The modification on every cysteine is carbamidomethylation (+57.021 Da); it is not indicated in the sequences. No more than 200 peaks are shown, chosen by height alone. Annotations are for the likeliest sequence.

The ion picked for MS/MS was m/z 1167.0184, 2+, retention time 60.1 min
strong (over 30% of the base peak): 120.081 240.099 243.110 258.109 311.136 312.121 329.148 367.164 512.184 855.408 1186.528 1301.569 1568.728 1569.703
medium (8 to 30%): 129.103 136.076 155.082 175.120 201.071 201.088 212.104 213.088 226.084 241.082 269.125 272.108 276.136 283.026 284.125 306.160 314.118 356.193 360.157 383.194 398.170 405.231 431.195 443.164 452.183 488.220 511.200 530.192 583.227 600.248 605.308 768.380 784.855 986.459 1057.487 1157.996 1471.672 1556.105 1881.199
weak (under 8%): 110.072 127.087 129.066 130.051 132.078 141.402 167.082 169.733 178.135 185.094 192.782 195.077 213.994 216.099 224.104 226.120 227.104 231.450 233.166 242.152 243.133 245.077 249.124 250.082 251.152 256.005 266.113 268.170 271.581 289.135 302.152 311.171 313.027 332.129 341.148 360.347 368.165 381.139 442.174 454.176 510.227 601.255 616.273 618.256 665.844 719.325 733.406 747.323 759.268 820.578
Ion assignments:
175.120,y1
306.160,y2
405.231,y3
605.308,y5
768.380,y6
855.408,y7
986.459,y8
1057.487,y9
1186.528,y10
1301.569,y11
1471.672,y13
1568.728,y14
784.855,y14++
258.109,b2
329.148,b3
618.256,b6
289.135,y2-NH3
240.099,b2-H2O
241.082,b2-NH3
311.136,b3-H2O
312.121,b3-NH3
442.174,b4-H2O
443.164,b4-NH3
530.192,b5-NH3
600.248,b6-H2O
747.323,b7-H2O
1157.996,precursor-H2O++
127.087,internal PG-CO
155.082,internal PG
201.088,internal EA
245.077,internal DE
302.152,internal FPG
314.118,internal EAM-H2O
332.129,internal EAM
383.194,internal PGID
120.081,Imm-F
136.076,Imm-Y
601.255,b6-H2O M+1
Hits:
* QEAMSAFPGIDEAMSYAEVMR: 99%
Formula: C99H153N25O34S3 | Monoisotopic mass: 2332.0174 Da | Mass error: +2.1 ppm | Bond coverage: 15 of 20 | Protein match: ATPase GET3 (GET3, O43681) | Location: 133-153 | Neutral mass: 2332.022 Da

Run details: This sample is of Homo sapiens origin. Method used for fragmentation: HCD.